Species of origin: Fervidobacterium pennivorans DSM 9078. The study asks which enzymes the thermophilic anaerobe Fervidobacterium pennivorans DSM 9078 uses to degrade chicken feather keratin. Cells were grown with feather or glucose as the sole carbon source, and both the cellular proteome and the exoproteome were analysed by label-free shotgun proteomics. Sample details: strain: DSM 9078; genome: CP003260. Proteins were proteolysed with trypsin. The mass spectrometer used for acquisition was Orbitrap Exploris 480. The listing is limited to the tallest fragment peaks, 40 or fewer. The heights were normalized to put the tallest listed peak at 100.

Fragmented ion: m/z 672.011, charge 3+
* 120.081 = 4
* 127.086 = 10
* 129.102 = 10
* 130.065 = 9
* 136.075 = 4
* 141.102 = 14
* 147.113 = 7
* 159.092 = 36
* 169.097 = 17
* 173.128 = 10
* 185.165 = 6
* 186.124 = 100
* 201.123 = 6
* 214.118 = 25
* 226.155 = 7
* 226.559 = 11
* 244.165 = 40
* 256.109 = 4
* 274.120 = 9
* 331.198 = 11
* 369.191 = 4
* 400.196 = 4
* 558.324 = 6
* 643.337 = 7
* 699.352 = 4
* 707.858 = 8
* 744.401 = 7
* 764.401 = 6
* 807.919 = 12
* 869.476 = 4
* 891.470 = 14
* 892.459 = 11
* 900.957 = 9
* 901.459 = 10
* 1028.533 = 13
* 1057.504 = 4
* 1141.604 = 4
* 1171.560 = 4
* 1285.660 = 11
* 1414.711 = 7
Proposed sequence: NVWSIEGSLHFWNLSPK, probability 99%
Formula: C95H136N24O25 | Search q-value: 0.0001 | Protein: ABC-type dipeptide transport system, periplasmic component (Ferpe_1837, H9UEE5) | Protein positions: 471-487 | Protein's organism: Fervidobacterium pennivorans
Peak assignments: {"120.081": "imm F", "129.102": "y1-H2O", "147.113": "y1", "159.092": "imm W", "173.128": "int(SI-CO)", "186.124": "a2", "201.123": "int(SI)", "214.118": "b2", "226.155": "y2-H2O", "244.165": "y2", "256.109": "int(WS-H2O)", "274.120": "int(WS)", "331.198": "y3", "400.196": "b3", "558.324": "y5", "643.337": "y11 2+", "699.352": "y12-NH3 2+", "707.858": "y12 2+", "744.401": "y6", "764.401": "y13 2+", "807.919": "y14 2+", "891.470": "y7", "900.957": "y15 2+", "901.459": "y15 2+ isotope", "1028.533": "y8", "1141.604": "y9", "1285.660": "y11", "1414.711": "y12"}